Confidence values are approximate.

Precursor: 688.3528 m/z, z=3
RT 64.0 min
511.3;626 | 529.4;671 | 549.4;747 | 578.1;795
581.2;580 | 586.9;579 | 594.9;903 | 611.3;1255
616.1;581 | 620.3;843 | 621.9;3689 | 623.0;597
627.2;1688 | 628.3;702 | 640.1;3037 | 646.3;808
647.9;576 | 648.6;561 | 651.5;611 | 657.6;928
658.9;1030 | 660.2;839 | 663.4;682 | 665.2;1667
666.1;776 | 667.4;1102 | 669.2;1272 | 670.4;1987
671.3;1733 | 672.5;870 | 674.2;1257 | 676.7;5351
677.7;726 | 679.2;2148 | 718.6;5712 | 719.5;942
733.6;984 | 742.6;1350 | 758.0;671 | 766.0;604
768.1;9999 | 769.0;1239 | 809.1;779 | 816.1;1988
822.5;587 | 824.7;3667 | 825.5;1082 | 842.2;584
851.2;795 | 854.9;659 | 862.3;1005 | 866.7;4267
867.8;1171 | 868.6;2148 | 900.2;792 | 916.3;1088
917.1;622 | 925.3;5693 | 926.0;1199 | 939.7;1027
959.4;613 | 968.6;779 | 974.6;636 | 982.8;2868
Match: VDNSLVVDEEVIEQYRR
P(correct): 0.99
Not ruled out: -
Formula: C88H143N25O32 | Matched intensity: 36% | Taxon: Clostridioides difficile | Neutral mass: 2062.037 Da
Interpreted peaks: b5-H2O (511.3), y9(2+) or b6-NH3 (611.3), y10(2+) (669.2), y11(2+) (718.6), y12(2+) (768.1), y13(2+) (824.7), b15(2+) (866.7), y15(2+) (925.3), y16(2+) (982.8)

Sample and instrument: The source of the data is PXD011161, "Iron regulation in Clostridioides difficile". The sample is from Clostridioides difficile 050-P50-2011. The sample: material: cells (cytoplasmic proteome); genotype: wild type; treatment: low iron; dose: 0.2 µM iron; time: exponential growth phase; medium: Clostridium difficile minimal medium (CDMM). The peptides come from proteins digested with trypsin. Mass spectrometer: LTQ Orbitrap Elite. Fragmentation method: CID. The fragment scans are low resolution (about ±0.5 m/z).